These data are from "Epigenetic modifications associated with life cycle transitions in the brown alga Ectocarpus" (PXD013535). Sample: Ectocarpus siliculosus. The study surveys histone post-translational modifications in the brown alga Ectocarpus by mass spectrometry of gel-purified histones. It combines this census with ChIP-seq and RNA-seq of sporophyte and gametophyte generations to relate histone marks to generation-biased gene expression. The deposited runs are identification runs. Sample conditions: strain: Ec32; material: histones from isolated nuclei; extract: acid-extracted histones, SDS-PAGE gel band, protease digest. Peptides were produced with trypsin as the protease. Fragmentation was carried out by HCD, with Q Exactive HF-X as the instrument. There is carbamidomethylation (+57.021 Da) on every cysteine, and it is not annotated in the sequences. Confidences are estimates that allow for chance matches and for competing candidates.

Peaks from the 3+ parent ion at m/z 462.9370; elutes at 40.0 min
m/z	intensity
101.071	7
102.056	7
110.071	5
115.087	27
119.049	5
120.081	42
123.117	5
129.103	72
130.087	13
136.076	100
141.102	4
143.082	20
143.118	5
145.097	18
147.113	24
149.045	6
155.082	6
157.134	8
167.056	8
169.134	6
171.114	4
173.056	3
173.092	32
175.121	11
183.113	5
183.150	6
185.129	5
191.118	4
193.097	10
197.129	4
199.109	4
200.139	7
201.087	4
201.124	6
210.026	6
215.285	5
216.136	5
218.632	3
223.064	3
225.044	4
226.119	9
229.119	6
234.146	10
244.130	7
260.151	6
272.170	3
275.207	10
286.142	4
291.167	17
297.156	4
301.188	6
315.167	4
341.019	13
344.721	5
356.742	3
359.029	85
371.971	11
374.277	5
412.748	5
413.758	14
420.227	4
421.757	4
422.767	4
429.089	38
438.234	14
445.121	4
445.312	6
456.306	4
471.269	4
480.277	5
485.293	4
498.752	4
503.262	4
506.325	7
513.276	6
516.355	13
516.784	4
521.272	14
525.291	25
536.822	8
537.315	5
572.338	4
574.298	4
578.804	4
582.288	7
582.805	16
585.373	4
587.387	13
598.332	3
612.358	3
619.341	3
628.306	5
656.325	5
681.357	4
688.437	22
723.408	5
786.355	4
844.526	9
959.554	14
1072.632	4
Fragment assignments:
m/z 147.113: y1 +K
m/z 275.207: y2 +K
m/z 374.277: y3 +V
m/z 445.312: y4 +A
m/z 516.355: y5 +A
m/z 587.387: y6 +A
m/z 688.437: y7 +T
m/z 344.721: y7^2
m/z 844.526: y9 +GV
m/z 422.767: y9^2
m/z 959.554: y10 +D
m/z 480.277: y10^2
m/z 1072.632: y11 +L
m/z 536.822: y11^2
m/z 572.338: y12^2 +A
m/z 143.082: b2 +AA
m/z 244.130: b3 +T
m/z 315.167: b4 +A
m/z 129.103: y1-H2O
m/z 130.087: y1-NH3
m/z 413.758: y9-H2O^2
m/z 226.119: b3-H2O
m/z 297.156: b4-H2O
m/z 582.288: b7-H2O
m/z 681.357: b8-H2O
m/z 115.087: a2
m/z 216.136: a3
m/z 286.142: int LDG
ID: AATALDGVTAAAVKK, probability 99%
Mods: none; Molecular formula: C60H107N17O20; Calculated mass: 1385.7878 Da; Intensity explained: 31%; Cleavages seen: 12 of 14; Protein match: Mitochondrial Processing Peptidase alpha subunit (MPP, D8LCU2); Species: Ectocarpus siliculosus; Neutral mass: 1385.789 Da; Order taken from the database: G7-V8
Further peaks fit a co-eluting peptide: KATYGYDQRVEVFGSK, 4+, precursor 462.74. Ions: b2 200.139, y2 234.146, y3 291.167, b3 301.188, y4 438.234, b5 521.272